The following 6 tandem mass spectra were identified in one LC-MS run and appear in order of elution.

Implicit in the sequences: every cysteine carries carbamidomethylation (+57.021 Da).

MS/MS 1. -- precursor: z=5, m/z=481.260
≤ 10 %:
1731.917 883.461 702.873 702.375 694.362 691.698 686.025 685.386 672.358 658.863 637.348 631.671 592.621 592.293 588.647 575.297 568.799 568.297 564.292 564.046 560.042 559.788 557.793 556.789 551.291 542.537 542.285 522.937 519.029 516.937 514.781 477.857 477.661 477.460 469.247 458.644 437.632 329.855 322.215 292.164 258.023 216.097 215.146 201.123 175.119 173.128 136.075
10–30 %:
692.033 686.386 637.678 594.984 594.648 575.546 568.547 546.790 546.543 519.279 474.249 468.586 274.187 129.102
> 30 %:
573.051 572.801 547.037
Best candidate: LSQYKSKYSSLEQSERRRR picked at isotope +1
Posterior probability: 0.90
Elemental formula: C101H169N35O33
Calculated mass: 2400.2622 Da
Organism: Homo sapiens
Fragment assignments:
* 136.075 = immonium Y
* 173.128 = a2
* 175.119 = y1
* 201.123 = b2
* 215.146 = y4 3+
* 322.215 = y4 2+
* 329.855 = y7 3+
* 468.586 = y11 3+
* 477.460 = p-H2O 5+
* 477.661 = p-H2O 5+ iso1
* 477.857 = p-H2O 5+ iso2
* 522.937 = y12 3+
* 594.648 = y14 3+
* 594.984 = y14 3+ iso1
* 637.348 = y15 3+
* 637.678 = y15 3+ iso1
* 658.863 = y10 2+
* 691.698 = y16 3+
* 692.033 = y16 3+ iso1
* 702.375 = y11 2+
* 702.873 = y11 2+ iso1

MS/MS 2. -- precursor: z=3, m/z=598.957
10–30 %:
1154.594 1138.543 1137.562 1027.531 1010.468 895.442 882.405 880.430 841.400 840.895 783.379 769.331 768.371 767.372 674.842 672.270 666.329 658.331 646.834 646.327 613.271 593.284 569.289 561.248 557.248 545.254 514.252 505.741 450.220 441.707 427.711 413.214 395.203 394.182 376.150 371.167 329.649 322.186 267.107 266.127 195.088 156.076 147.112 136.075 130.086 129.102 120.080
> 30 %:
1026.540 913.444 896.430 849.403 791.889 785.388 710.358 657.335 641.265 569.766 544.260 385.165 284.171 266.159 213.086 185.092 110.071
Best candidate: PDYAGHQLQQIMEHK
Posterior probability: 0.99
Elemental formula: C78H119N23O24S
Calculated mass: 1793.8519 Da
Organism: Homo sapiens
Fragment assignments:
* 110.071 = immonium H
* 129.102 = y1-H2O
* 130.086 = y1-NH3
* 136.075 = immonium Y
* 147.112 = y1
* 185.092 = a2
* 195.088 = GH internal
* 213.086 = b2
* 266.159 = y2-H2O
* 267.107 = EH internal
* 284.171 = y2
* 376.150 = b3
* 385.165 = b7 2+
* 394.182 = AGHQ internal
* 395.203 = y3-H2O
* 413.214 = y3
* 441.707 = b8 2+
* 505.741 = b9 2+
* 544.260 = y4
* 561.248 = b10-NH3 2+
* 569.289 = y9-NH3 2+
* 569.766 = b10 2+
* 593.284 = p-NH3 3+
* 613.271 = a6
* 641.265 = b6
* 646.327 = y10 2+
* 646.834 = y10 2+ iso1
* 657.335 = y5
* 666.329 = y11-NH3 2+
* 674.842 = y11 2+
* 710.358 = y12 2+
* 768.371 = y6-NH3
* 769.331 = b7
* 783.379 = y13-NH3 2+
* 785.388 = y6
* 791.889 = y13 2+
* 840.895 = y14-NH3 2+
* 841.400 = y14-NH3 2+ iso1
* 849.403 = y14 2+
* 882.405 = b8
* 895.442 = y7-H2O
* 896.430 = y7-NH3
* 913.444 = y7
* 1010.468 = b9
* 1026.540 = y8
* 1137.562 = y9-NH3
* 1154.594 = y9

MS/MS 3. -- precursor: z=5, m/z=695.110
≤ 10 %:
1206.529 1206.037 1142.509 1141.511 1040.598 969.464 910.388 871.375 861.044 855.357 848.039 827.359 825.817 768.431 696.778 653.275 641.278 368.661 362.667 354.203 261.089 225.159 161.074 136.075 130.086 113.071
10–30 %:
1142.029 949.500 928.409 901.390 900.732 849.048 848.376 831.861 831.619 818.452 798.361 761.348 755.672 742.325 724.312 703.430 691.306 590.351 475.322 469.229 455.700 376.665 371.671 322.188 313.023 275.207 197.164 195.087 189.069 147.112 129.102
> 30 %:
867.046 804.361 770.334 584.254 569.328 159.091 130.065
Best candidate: [+42.0106]-LAEDDWTGMESEEENKKDDEEMDIDTVKK
Posterior probability: 0.90
Elemental formula: C143H223N35O61S2
Calculated mass: 3470.4865 Da
Organism: Homo sapiens
Fragment assignments:
* 129.102 = y1-H2O
* 130.086 = y1-NH3
* 147.112 = y1
* 159.091 = immonium W
* 275.207 = y2
* 475.322 = y4
* 590.351 = y5
* 703.430 = y6
* 761.348 = y19 3+
* 804.361 = y20 3+
* 818.452 = y7
* 848.039 = y21 3+
* 848.376 = y21 3+ iso1
* 855.357 = b7-H2O
* 867.046 = y22 3+
* 900.732 = y23 3+
* 949.500 = y8
* 1141.511 = y19 2+
* 1206.037 = y20 2+
* 1206.529 = y20 2+ iso1

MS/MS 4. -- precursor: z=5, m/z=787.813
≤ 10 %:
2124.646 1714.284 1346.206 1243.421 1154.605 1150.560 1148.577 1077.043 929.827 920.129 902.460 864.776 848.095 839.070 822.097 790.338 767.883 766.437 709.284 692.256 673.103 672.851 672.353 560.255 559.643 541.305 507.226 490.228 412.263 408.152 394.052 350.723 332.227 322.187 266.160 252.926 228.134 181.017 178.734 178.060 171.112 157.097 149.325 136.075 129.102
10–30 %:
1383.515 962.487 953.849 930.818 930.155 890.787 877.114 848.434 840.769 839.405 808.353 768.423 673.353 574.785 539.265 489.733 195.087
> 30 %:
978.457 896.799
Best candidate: PYM[+15.9949]VSDVLGVAVPAGPLTTKPDYAGHQLQQIMEHKK
Posterior probability: 0.90
Elemental formula: C176H280N46O52S2
Calculated mass: 3934.0121 Da
Organism: Homo sapiens
Fragment assignments:
* 129.102 = y1-H2O
* 136.075 = immonium Y
* 228.134 = GVA internal
* 408.152 = b3
* 412.263 = y3
* 507.226 = b4
* 541.305 = y4
* 672.353 = y5
* 709.284 = b6
* 790.338 = b7-H2O
* 808.353 = b7
* 840.769 = y22 3+
* 896.799 = y24 3+
* 929.827 = y25 3+
* 978.457 = b9
* 1148.577 = b11

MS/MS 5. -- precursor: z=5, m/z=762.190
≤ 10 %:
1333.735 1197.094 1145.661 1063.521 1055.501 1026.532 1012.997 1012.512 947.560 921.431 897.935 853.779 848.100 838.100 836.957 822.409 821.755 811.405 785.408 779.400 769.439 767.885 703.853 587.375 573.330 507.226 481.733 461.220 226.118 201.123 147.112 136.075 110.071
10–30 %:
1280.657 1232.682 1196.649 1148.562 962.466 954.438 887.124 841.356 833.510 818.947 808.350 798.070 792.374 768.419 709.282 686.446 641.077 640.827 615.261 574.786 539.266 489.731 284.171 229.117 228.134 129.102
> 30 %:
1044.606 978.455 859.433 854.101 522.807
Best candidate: PYM[+15.9949]VSDVLGVAVPAGPLTTKPDYAGHQLQQIMEHK
Posterior probability: 0.90
Elemental formula: C170H268N44O51S2
Calculated mass: 3805.9172 Da
Organism: Homo sapiens
Fragment assignments:
* 110.071 = immonium H
* 129.102 = y1-H2O
* 136.075 = immonium Y
* 147.112 = y1
* 226.118 = PAG internal
* 228.134 = GVA internal
* 284.171 = y2
* 507.226 = b4
* 709.282 = b6
* 798.070 = y21 3+
* 808.350 = b7
* 821.755 = y22 3+
* 854.101 = y23 3+
* 887.124 = y24 3+
* 897.935 = y15 2+
* 921.431 = b8
* 978.455 = b9
* 1012.512 = y17 2+
* 1026.532 = y8
* 1148.562 = b11
* 1280.657 = y23 2+

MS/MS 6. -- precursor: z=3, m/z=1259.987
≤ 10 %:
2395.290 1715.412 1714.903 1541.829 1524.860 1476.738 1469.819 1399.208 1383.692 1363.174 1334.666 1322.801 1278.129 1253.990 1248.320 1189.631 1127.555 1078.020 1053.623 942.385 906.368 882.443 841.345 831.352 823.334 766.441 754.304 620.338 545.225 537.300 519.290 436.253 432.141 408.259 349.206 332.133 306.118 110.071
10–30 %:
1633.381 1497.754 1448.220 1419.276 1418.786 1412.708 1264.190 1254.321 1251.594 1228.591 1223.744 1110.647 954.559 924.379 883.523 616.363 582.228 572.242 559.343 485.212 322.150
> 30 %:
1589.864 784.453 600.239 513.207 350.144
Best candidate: [-17.0265]-QTHYSPGSTPLVGWLRPYMVSDVLGVAVPAGPLTTK
Posterior probability: 0.99
Elemental formula: C174H269N43O49S
Calculated mass: 3776.9600 Da
Organism: Homo sapiens
Fragment assignments:
* 110.071 = immonium H
* 322.150 = a3
* 332.133 = b3-H2O
* 349.206 = y3
* 350.144 = b3
* 436.253 = PAGPL internal
* 485.212 = a4
* 513.207 = b4
* 537.300 = PAGPLT internal
* 559.343 = y5
* 572.242 = a5
* 582.228 = b5-H2O
* 600.239 = b5
* 616.363 = y6
* 766.441 = y8-H2O
* 784.453 = y8
* 823.334 = b8-H2O
* 841.345 = b8
* 882.443 = b16 2+
* 883.523 = y9
* 924.379 = b9-H2O
* 942.385 = b9
* 954.559 = y10
* 1053.623 = y11
* 1078.020 = b19 2+
* 1110.647 = y12
* 1127.555 = b20 2+
* 1223.744 = y13
* 1228.591 = b22 2+
* 1251.594 = b12
* 1253.990 = p-H2O 3+
* 1254.321 = p-NH3 3+
* 1264.190 = y24 2+
* 1278.129 = b23 2+
* 1322.801 = y14
* 1334.666 = b24 2+
* 1363.174 = b25 2+
* 1412.708 = b26 2+
* 1418.786 = y27 2+
* 1419.276 = y27 2+ iso1
* 1448.220 = b27 2+
* 1497.754 = b28 2+
* 1524.860 = y16
* 1589.864 = y31 2+
* 1633.381 = y32 2+
* 1714.903 = y33 2+
* 1715.412 = y33 2+ iso1

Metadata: Sample origin: Homo sapiens. Digestion: trypsin. Peptide fragmentation: HCD.